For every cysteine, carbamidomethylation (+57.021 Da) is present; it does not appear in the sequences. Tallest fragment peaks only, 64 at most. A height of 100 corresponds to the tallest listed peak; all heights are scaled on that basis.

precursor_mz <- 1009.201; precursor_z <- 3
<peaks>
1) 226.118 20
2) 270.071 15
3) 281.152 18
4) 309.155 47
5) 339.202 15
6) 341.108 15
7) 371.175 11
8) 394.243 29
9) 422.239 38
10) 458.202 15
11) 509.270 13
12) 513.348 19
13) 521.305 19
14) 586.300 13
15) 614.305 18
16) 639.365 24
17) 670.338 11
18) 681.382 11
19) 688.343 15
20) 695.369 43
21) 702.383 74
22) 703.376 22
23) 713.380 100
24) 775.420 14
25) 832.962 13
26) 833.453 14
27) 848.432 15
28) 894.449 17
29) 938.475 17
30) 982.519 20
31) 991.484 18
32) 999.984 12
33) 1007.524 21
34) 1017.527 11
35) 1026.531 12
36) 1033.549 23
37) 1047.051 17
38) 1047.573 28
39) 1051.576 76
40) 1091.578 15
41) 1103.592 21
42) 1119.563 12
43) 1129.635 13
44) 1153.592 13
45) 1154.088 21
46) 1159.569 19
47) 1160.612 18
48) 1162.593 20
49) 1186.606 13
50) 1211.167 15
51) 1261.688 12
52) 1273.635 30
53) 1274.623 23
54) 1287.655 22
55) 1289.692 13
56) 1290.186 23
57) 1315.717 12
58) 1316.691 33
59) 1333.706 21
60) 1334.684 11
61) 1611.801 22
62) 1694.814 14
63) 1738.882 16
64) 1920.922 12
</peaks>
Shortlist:
#1 ELQDKVPQLPGFSWIKPCLSPPNIVY, 90%
Chemical formula: C142H217N33O38S; Matched intensity: 46%; Source protein: Arginase-2, mitochondrial (Arg2, O08691); Residues: 170-195; Taxon: Mus musculus; Precursor neutral mass: 3024.581 Da; Peptide ends: one end was not made by the enzyme; Residues the ladder does not order: E1-K5, P7-Q8, P10-I15, C18-S20, P21-N23, V25-Y26
What each peak is: 713.380 b6, 1051.576 b9, 702.383 y6, 309.155 int. PPN, 695.369 b6-18, 1316.691 b23^2+, 1033.549 b9-18, 1287.655 y11, 1154.088 b20-17^2+, 982.519 b17^2+, 1162.593 b20^2+, 521.305 int. PPNIV, 1159.569 y10, 281.152 y2, 614.305 b5, 938.475 b8, 1738.882 b15, 458.202 int. PCLS, 1153.592 b20-18^2+, 1261.688 y22-18^2+, 1334.684 b12-18

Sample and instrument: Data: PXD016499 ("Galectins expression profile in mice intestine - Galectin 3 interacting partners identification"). Sample species: Mus musculus. Recorded for this sample: strain: C57BL/6; material: jejunum enterocytes. Protease for the digest: trypsin. Fragmented using HCD.